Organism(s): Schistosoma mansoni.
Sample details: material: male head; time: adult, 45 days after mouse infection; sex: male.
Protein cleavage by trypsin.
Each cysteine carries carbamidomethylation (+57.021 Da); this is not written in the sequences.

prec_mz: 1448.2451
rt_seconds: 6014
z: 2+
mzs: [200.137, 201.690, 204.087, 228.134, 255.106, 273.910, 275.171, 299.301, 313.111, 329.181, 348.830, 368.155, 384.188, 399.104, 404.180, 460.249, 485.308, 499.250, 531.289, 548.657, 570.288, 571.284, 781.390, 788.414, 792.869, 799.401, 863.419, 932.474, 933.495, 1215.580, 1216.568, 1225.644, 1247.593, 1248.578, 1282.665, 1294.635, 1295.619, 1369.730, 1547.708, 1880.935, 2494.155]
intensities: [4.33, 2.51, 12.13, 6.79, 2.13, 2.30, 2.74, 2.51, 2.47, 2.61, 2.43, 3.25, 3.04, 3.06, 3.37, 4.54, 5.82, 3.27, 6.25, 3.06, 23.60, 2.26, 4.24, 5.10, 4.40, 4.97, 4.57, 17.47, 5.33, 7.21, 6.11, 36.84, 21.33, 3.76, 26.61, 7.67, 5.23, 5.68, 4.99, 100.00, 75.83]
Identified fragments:
- y2, 275.171
- y4, 460.249
- y5, 531.289
- y8, 788.414
- y10, 932.474
- y13, 1225.644
- y14, 1282.665
- y21, 1880.935
- b2, 228.134
- b3, 329.181
- b5-H2O, 499.250
- b8-H2O, 799.401
- a2, 200.137
Assignment: NITSTNSVVVPSGGNVSGPPVGSGTVAGQQK, 90%
Modifications: none; Elemental formula: C121H203N37O45; Monoisotopic mass: 2894.4734 Da; Error: +0.8 ppm; Share of listed intensity explained: 49%; Bond coverage: 10 of 30; Observed mass: 2894.476 Da